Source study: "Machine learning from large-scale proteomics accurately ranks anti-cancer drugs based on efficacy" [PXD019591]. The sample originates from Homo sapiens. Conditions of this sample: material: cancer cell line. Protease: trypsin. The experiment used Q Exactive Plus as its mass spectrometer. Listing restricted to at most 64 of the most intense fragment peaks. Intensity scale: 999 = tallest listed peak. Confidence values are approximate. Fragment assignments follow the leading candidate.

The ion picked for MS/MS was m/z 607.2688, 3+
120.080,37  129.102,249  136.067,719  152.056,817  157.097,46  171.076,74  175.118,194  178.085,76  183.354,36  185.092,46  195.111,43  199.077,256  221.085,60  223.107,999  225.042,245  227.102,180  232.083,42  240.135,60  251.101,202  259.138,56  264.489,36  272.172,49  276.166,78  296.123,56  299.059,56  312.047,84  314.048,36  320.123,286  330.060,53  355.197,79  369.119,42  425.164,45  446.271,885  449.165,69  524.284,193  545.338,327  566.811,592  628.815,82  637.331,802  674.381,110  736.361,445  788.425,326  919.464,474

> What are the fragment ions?
y1 +R at 175.118, y2 +T at 276.166, y4 +GL at 446.271, y5 +V at 545.338, y6 +E at 674.381, y7 +N at 788.425, y8 +M at 919.464, y9^2 +K at 524.284, y11^2 +PE at 637.331, b2 +SY at 251.101, y2-17 at 259.138, y11-17^2 at 628.815, y13-98^2 at 736.361, b3-98 at 320.123, b4-98 at 449.165, a2 at 223.107, internal-VG-28 at 129.102, internal-VG at 157.097, internal-EP at 227.102, internal-PEK at 355.197

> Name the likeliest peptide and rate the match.
SYS[Phospho]EPEKMNEVGLTR
Certainty: very strong